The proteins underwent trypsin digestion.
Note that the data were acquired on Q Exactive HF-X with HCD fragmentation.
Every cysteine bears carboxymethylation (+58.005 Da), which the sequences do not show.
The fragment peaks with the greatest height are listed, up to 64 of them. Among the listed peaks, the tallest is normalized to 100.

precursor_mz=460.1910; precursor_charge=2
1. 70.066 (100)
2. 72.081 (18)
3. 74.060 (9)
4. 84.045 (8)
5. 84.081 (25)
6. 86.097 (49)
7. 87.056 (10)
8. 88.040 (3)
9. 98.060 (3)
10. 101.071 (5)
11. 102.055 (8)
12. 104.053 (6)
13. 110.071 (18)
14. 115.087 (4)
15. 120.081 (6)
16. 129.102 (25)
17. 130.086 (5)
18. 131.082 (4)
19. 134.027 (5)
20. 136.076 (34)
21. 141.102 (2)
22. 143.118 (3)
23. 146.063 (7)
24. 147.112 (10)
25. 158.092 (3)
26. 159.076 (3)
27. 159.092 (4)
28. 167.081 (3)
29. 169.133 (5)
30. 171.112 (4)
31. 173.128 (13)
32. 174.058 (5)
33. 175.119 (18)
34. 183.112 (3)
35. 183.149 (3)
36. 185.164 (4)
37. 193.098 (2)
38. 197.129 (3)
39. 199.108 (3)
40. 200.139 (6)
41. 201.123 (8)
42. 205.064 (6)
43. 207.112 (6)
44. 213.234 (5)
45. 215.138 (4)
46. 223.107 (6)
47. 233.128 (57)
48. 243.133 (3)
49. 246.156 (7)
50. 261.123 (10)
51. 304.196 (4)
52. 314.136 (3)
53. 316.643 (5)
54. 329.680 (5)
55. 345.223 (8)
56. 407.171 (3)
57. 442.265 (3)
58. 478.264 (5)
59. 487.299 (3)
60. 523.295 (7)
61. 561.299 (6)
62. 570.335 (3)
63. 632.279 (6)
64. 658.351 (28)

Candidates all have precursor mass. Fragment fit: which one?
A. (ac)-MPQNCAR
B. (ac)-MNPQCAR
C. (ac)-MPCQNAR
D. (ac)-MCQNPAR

Option B: (ac)-MNPQCAR.

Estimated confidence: secure, 98%
Explained peaks: 175.119 -> y1; 246.156 -> y2; 407.171 -> y3; 632.279 -> y5; 316.643 -> y5²⁺; 174.058 -> b1; 158.092 -> y1-NH3; 146.063 -> a1; 70.066 -> P immonium; 84.045 -> Q-NH3 immonium; 87.056 -> N immonium; 101.071 -> Q immonium; 104.053 -> M immonium